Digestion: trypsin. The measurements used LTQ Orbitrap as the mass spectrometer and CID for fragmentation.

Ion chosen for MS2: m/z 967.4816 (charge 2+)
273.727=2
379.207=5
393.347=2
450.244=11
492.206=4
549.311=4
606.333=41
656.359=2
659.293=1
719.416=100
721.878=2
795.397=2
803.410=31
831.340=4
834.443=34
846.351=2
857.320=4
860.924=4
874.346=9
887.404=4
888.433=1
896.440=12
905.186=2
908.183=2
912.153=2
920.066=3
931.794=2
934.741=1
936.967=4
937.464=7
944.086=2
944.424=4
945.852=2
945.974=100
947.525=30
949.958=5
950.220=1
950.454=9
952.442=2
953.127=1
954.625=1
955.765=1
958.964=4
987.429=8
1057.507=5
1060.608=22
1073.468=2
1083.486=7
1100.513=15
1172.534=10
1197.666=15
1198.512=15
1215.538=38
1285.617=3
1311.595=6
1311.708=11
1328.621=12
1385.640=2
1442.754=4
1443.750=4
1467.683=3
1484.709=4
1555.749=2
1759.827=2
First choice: [Carbamyl]-VADYMNHLIDIGVAGFR, 65%
Observed mass: 1932.949 Da
Identified fragments:
m/z 379.21: y3
m/z 450.24: y4
m/z 492.21: b4
m/z 549.31: y5
m/z 606.33: y6
m/z 656.36: y12++
m/z 719.42: y7
m/z 721.88: y13++
m/z 803.41: y14++
m/z 834.44: y8
m/z 846.35: a7
m/z 857.32: b7-NH3
m/z 860.92: y15++
m/z 874.35: b7
m/z 896.44: y16++
m/z 947.53: y9
m/z 958.96: parent-NH3++
m/z 987.43: b8
m/z 1060.61: y10
m/z 1083.49: b9-NH3
m/z 1100.51: b9
m/z 1197.67: y11
m/z 1198.51: b10-NH3
m/z 1215.54: b10
m/z 1311.60: b11-NH3
m/z 1311.71: y12
m/z 1328.62: b11
m/z 1385.64: b12
m/z 1442.75: y13
m/z 1443.75: y13 13C
m/z 1467.68: b13-NH3
m/z 1484.71: b13
m/z 1555.75: b14
m/z 1759.83: b16